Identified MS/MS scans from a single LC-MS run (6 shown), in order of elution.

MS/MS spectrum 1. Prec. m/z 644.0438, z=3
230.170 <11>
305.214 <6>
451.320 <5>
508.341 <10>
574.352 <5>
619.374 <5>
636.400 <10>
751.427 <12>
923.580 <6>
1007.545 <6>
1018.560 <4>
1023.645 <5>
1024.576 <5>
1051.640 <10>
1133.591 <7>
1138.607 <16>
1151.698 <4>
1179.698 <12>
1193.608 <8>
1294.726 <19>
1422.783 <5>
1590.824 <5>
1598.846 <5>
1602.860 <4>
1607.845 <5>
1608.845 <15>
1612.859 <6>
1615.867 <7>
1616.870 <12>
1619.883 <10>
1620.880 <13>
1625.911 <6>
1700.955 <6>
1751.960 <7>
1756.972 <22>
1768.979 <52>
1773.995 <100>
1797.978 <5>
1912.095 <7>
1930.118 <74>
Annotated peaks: y1 +K(+304.21) = 451.320, y2 +G = 508.341, y3 +Q = 636.400, y4 +N(+0.98) = 751.427, y7 +GAQ = 1007.545, y9 +GE = 1193.608, b3 +(+304.21)-K(+304.21)GE = 923.580, b5 +GA = 1051.640, b6 +Q = 1179.698, b7 +N(+0.98) = 1294.726, b8 +Q = 1422.783, y3-NH3 = 619.374, a5 = 1023.645, a6 = 1151.698, p = 1930.118, cleaved tag = 305.214
Sequence: (+304.21)-K(+304.21)GEGAQN(+0.98)QGK(+304.21)
Est. probability: 90%

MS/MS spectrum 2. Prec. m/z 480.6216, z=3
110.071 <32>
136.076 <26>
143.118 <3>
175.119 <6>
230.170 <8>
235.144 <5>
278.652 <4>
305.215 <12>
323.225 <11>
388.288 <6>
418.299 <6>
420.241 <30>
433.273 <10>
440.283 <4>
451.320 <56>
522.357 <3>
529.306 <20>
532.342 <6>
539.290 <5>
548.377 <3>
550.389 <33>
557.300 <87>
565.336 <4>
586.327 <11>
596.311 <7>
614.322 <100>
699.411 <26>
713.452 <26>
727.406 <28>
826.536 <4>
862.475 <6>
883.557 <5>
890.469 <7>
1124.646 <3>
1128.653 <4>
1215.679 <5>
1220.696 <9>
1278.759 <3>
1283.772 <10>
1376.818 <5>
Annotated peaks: y1 +K(+304.21) = 451.320, y2 +V = 550.389, y3 +Y = 713.452, y4 +L = 826.536, y5 +G = 883.557, b1 +(+304.21)-N(+0.98) = 420.241, b2 +H = 557.300, b3 +G = 614.322, b4 +L = 727.406, b5 +Y = 890.469, b2-H2O = 539.290, b3-H2O = 596.311, a2 = 529.306, a3 = 586.327, a4 = 699.411, a5 = 862.475, immonium H = 110.071, immonium Y = 136.076, cleaved tag = 305.215
Sequence: (+304.21)-N(+0.98)HGLYVK(+304.21)
Est. probability: 99%

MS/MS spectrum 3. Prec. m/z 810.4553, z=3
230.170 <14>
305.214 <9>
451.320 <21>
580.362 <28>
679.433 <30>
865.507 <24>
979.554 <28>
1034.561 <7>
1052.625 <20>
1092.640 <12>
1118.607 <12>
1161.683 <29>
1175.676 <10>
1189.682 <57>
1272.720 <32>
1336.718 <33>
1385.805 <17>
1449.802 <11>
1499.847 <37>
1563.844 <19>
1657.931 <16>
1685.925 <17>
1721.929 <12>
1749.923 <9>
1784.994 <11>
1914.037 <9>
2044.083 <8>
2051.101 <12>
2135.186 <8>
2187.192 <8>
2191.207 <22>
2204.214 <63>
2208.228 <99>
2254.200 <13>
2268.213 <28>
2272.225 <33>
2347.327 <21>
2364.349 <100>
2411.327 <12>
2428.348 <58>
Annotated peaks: y1 +K(+304.21) = 451.320, y2 +E = 580.362, y3 +V = 679.433, y4 +W = 865.507, y5 +N = 979.554, y6 +I = 1092.640, b4 = 1052.625, b5 +H = 1189.682, b6 +M(+15.99) = 1336.718, b7 +I = 1449.802, b8 +N = 1563.844, b9 +W = 1749.923, y7-CH4SO = 1175.676, b6-CH4SO = 1272.720, b7-CH4SO = 1385.805, b8-CH4SO = 1499.847, b9-CH4SO = 1685.925, b10-CH4SO = 1784.994, b11-CH4SO = 1914.037, a5 = 1161.683, a9 = 1721.929, p = 2428.348, cleaved tag = 305.214
Sequence: (+304.21)-K(+304.21)EGEHM(+15.99)INWVEK(+304.21) picked at isotope +1
Est. probability: 99%

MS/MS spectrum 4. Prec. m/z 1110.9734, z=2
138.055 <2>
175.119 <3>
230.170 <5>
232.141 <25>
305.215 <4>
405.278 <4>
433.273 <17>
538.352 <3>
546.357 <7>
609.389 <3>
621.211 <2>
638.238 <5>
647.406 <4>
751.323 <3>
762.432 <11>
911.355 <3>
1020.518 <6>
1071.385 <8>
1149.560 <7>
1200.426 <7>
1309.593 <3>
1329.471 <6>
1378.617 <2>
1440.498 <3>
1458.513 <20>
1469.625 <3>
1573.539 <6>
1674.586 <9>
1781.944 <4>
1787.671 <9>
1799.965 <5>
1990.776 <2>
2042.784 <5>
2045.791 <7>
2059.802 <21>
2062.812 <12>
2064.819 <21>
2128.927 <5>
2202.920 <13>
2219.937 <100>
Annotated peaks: y1 +R = 175.119, y2 +G = 232.141, y5 +C(+57.02)MD = 638.238, y6 +I = 751.323, y7 +C(+57.02) = 911.355, y8 +C(+57.02) = 1071.385, y9 +E = 1200.426, y10 +E = 1329.471, y11 +E = 1458.513, y12 +D = 1573.539, y13 +T = 1674.586, y14 +L = 1787.671, b1 +(+304.21)-Q = 433.273, b2 +L = 546.357, b3 +T = 647.406, b4 +D = 762.432, b6 +EE = 1020.518, b7 +E = 1149.560, b8 +C(+57.02) = 1309.593, b9 +C(+57.02) = 1469.625, y5-NH3 = 621.211, y11-H2O = 1440.498, a1 = 405.278, p = 2219.937, cleaved tag = 305.215
Sequence: (+304.21)-QLTDEEEC(+57.02)C(+57.02)IC(+57.02)MDGR picked at isotope +1
Est. probability: 99%

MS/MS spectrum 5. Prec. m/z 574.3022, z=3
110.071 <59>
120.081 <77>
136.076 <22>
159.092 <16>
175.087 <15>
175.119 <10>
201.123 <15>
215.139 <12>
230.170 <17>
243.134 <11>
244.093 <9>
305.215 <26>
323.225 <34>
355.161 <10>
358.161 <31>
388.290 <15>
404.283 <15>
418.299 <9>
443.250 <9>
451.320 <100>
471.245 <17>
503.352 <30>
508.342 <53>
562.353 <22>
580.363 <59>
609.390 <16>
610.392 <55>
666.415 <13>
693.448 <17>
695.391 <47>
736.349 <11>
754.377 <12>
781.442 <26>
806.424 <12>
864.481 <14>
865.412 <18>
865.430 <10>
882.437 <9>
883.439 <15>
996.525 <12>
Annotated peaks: y1 +K(+304.21) = 451.320, y2 +E = 580.363, y3 +D = 695.391, b2 +LE = 243.134, b3 +D = 358.161, b4 +L = 471.245, y2-H2O = 562.353, y4-NH3 = 806.424, a2 = 215.139, a4 = 443.250, cleaved tag = 305.215
Sequence: LEDLLQDAQDEK(+304.21)
Est. probability: 99%

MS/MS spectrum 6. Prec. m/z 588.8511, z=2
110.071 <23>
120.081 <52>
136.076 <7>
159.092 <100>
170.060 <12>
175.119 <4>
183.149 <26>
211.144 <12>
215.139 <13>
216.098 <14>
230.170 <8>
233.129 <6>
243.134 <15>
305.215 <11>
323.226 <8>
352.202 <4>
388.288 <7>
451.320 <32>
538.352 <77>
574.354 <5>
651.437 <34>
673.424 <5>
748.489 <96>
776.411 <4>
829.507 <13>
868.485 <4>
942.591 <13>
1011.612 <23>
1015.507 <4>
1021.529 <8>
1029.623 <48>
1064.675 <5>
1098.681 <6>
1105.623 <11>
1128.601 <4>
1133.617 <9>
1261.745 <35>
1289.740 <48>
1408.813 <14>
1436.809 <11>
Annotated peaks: y1 +K(+304.21) = 451.320, y2 +S = 538.352, y3 +L = 651.437, y4 +P = 748.489, b2 +LE = 243.134, a2 = 215.139, int. PL-CO = 183.149, int. PL = 211.144, immonium W = 159.092, cleaved tag = 305.215
Sequence: LEWPLSK(+304.21)
Est. probability: 99%

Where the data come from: The sample originates from Rattus norvegicus. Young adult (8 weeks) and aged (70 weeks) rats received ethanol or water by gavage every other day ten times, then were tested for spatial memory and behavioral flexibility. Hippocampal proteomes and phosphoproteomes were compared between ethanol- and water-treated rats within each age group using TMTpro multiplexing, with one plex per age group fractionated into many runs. Recorded for this sample: material: hippocampus; time: young adult (8 weeks old at start); tmt mix: ethanol gavage and water gavage rats; fraction: 4. Proteolysis: trypsin. Instrument | Q Exactive HF.